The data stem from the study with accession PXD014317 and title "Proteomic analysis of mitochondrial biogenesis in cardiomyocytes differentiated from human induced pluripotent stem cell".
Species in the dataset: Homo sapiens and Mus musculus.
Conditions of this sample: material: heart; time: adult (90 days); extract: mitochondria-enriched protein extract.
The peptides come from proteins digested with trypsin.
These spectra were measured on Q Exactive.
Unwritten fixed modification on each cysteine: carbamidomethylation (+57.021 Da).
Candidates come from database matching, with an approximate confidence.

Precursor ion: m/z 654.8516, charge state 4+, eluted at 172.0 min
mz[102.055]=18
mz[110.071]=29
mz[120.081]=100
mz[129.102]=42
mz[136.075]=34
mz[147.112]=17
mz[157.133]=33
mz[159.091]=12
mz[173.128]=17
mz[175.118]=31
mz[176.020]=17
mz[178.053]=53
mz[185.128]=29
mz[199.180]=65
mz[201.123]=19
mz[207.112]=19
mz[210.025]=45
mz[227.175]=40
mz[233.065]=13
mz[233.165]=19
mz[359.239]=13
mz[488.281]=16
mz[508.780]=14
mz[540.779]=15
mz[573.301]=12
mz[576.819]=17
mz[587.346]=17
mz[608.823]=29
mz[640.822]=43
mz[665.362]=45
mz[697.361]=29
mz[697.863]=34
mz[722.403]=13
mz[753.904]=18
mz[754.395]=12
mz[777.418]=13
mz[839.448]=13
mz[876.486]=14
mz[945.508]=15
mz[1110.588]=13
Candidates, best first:
#1 LLVEHQGVSFLLAEM(ox)AM(ox)KVELAR	very high
Molecular formula: C116H194N30O34S2
Theoretical neutral mass: 2615.3815 Da
Mass error: -1.6 ppm
Matched intensity: 64%
Bond coverage: 11 of 22
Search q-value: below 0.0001
Species: Mus musculus
Neutral mass: 2615.377 Da
Ions assigned: 120.081 (F immonium) | 199.180 (a2) | 665.362 (y12-64^2+) | 640.822 (y11^2+) | 227.175 (b2) | 697.863 (y12^2+ isotope) | 157.133 (internal LA-28) | 175.118 (y1) | 110.071 (H immonium) | 697.361 (y12^2+) | 185.128 (internal LA) | 608.823 (y11-64^2+) | 102.055 (E immonium) | 753.904 (y13^2+) | 587.346 (y5) | 488.281 (y4) | 540.779 (y9^2+) | 945.508 (b9-18) | 876.486 (b8) | 508.780 (y9-64^2+) | 359.239 (y3) | 1110.588 (b10) | 777.418 (b7)